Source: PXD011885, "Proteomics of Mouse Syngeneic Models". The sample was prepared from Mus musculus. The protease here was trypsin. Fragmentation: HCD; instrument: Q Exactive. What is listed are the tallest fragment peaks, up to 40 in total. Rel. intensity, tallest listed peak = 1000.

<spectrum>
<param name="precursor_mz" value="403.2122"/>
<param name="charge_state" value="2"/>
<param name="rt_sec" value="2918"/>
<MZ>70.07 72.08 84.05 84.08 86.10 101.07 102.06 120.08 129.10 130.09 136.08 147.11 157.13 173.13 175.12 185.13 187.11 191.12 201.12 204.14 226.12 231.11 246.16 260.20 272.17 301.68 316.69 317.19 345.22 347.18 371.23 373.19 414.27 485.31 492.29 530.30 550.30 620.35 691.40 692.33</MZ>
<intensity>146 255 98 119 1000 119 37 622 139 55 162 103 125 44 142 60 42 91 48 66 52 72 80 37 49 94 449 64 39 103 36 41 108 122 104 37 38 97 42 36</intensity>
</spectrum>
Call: LDGMELK, probability 0.45; else LDEMLGK, probability 0.15
Another sequence also explains some of the peaks.
Measured neutral mass: 804.410 Da
Annotation under the best match:
m/z 84.05: immonium E-H2O
m/z 84.08: immonium K-NH3
m/z 86.10: immonium L/I
m/z 102.06: immonium E
m/z 129.10: y1-H2O
m/z 130.09: y1-NH3
m/z 147.11: y1
m/z 201.12: a2
m/z 260.20: y2
m/z 371.23: y3-H2O
m/z 692.33: y6